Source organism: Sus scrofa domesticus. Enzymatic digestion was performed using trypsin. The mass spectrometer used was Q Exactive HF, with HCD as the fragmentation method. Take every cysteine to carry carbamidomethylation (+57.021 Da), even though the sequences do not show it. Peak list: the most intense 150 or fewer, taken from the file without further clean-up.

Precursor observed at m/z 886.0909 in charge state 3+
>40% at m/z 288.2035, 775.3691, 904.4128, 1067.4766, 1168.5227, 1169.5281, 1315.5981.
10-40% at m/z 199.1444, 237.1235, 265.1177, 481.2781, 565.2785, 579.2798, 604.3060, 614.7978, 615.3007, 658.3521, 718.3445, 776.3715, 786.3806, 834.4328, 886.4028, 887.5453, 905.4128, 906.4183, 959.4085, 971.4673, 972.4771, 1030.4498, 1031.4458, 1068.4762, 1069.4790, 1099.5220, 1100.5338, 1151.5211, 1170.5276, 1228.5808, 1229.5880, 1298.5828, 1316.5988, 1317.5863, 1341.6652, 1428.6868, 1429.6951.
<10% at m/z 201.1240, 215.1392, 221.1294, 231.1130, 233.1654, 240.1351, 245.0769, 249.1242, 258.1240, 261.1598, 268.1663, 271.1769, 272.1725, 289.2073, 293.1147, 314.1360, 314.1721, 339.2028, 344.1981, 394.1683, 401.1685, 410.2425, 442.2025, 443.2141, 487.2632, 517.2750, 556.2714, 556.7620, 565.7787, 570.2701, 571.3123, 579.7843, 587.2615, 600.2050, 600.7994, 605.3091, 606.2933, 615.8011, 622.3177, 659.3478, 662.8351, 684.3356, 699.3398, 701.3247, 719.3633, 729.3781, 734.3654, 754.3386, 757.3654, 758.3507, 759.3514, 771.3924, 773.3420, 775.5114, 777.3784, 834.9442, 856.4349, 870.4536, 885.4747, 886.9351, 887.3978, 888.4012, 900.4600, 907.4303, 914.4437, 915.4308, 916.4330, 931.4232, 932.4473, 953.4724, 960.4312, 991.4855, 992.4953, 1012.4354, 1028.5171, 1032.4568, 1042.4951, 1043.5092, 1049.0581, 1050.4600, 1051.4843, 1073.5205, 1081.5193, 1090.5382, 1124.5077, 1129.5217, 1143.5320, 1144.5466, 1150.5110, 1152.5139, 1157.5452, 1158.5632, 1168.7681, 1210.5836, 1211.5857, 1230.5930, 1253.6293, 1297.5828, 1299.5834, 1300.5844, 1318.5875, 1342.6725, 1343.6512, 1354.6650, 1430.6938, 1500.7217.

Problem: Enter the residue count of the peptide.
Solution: 23 residues long.

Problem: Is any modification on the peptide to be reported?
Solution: None.

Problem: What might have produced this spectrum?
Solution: VVDEKSPTDWALFTYEGNSNDIR
Estimated confidence: confident
Runners-up: none in contention

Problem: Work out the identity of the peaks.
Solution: 199.14: b2 | 221.13: int. FT-CO | 231.11: int. FT-H2O | 233.17: int. LF-CO | 237.12: int. TY-CO | 245.08: int. DE | 249.12: int. FT | 258.12: int. WA | 261.16: int. LF | 265.12: int. TY | 271.18: y2-NH3 | 288.20: y2 | 289.21: y2 13C | 293.11: int. YE | 314.14: int. PTD | 314.17: b3 | 401.17: int. SPTD | 443.21: b4 | 517.28: y4 | 570.27: b10-H2O^2 | 571.31: b5 | 579.28: b10^2 | 579.78: b10^2 13C | 604.31: y5 | 605.31: y5 13C | 606.29: b11-NH3^2 | 614.80: b11^2 | 615.30: b11^2 13C | 615.80: b11^2 13C2 | 658.35: b6 | 662.84: b12-NH3^2 | 684.34: int. PTDWAL | 701.32: y6-NH3 | 718.34: y6 | 757.37: y7-H2O | 758.35: y7-NH3 | 759.35: y7-NH3 13C | 775.37: y7 | 776.37: y7 13C | 777.38: y7 13C2 | 786.38: b14-H2O^2 | 856.43: b8 | 904.41: y8 | 905.41: y8 13C | 906.42: y8 13C2 | 932.45: b16-H2O^2 | 953.47: b9-H2O | 971.47: b9 | 972.48: b9 13C | 1050.46: y9-NH3 | 1067.48: y9 | 1068.48: y9 13C | 1069.48: y9 13C2 | 1150.51: y10-H2O | 1157.55: b10 | 1168.52: y10 | 1169.53: y10 13C | 1170.53: y10 13C2 | 1210.58: b11-H2O | 1211.59: b11-H2O 13C | 1228.58: b11 | 1229.59: b11 13C | 1230.59: b11 13C2 | 1297.58: y11-H2O | 1298.58: y11-NH3 | 1299.58: y11-NH3 13C | 1300.58: y11-NH3 13C2 | 1315.60: y11 | 1316.60: y11 13C | 1341.67: b12 | 1342.67: b12 13C | 1428.69: y12 | 1429.70: y12 13C | 1430.69: y12 13C2

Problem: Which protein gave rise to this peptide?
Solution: Drebrin-like protein (A0A8D0QNV0), residues 19 to 41; it is shared, with other genes numbering 7.